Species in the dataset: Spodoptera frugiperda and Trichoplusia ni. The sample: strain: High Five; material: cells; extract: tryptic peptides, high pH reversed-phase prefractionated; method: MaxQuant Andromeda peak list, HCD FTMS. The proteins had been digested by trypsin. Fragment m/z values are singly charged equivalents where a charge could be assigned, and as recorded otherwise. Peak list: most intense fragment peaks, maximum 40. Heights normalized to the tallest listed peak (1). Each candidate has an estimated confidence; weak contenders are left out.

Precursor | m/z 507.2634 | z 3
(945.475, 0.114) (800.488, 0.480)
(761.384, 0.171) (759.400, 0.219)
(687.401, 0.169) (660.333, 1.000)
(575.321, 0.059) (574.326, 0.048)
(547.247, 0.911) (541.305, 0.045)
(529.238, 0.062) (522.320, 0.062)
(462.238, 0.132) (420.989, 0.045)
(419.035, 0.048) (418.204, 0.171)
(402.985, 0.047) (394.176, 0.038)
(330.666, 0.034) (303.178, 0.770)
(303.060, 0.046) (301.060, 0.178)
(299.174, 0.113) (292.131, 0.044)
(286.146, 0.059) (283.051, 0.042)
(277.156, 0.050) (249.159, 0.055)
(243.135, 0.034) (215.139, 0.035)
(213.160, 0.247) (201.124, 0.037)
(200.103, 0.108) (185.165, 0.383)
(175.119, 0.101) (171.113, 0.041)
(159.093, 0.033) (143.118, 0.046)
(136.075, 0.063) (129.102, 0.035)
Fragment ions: {"175.119": "y1", "303.178": "y2", "418.204": "y3", "547.247": "y4", "660.333": "y5", "330.666": "y5^2", "759.400": "y6", "945.475": "y8", "171.113": "b2", "299.174": "b3", "462.238": "b4", "575.321": "b5", "761.384": "b7", "529.238": "y4-18", "143.118": "a2", "185.165": "int(VL-28)", "200.103": "int(AQ)", "213.160": "int(VL)", "215.139": "int(LE-28)", "243.135": "int(LE)", "249.159": "int(YL-28)", "277.156": "int(YL)", "292.131": "int(QY)", "136.075": "Imm-Y"}
Best candidate: VAQYLGEVLEDQR
Reliability: secure
Could also be: none
Molecular formula: C66H106N18O23
Bonds covered: 10 of 12
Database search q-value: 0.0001
Precursor neutral mass: 1518.768 Da
Order not shown by the fragments: V1-A2, G6-E7